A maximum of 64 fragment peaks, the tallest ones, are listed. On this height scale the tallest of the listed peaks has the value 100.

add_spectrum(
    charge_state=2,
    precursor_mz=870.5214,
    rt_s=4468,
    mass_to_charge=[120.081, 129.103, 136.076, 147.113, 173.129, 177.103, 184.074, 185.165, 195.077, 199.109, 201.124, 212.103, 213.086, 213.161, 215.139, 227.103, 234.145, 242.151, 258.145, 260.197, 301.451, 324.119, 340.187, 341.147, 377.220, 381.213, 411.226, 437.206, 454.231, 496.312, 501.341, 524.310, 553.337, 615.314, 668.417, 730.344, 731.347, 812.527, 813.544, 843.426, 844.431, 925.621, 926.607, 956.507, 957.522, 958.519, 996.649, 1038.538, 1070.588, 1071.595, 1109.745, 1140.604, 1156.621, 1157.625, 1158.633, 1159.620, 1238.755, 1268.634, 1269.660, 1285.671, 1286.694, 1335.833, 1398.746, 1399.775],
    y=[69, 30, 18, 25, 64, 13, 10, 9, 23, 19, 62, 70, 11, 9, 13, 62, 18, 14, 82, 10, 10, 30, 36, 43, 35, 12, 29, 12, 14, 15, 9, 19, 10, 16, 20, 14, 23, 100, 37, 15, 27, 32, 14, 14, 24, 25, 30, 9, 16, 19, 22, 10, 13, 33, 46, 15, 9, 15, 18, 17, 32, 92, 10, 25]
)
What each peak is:
m/z 147.113: y1 +K
m/z 260.197: y2 +L
m/z 501.341: y4 +IQ
m/z 812.527: y7 +PTI
m/z 996.649: y9 +AL
m/z 1335.833: y12 +PEL
m/z 668.417: y12^2
m/z 201.124: b2 +SI
m/z 258.145: b3 +G
m/z 129.103: y1-H2O
m/z 173.129: a2
m/z 340.187: int(PEL)
m/z 411.226: int(PELA)
m/z 524.310: int(PELAL)
m/z 553.337: int(PTIIQ)
m/z 120.081: immonium F
Top candidate: SIGFPELALPTIIQLK
Certainty: very strong
Competing matches: n/a
Mods: none
Monoisotopic mass: 1739.0233 Da
Intensity explained: 40%
Bond coverage: 8 of 15
Protein match: NOC2-like nucleolar-associated transcriptional repressor (noc2l, F1QFC4)
Residues: 538-553
Organism: Danio rerio
Termini: one end was not made by the enzyme

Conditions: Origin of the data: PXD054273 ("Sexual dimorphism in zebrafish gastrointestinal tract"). Organism(s): Danio rerio. Enzyme: trypsin. Acquisition: HCD on Q Exactive HF.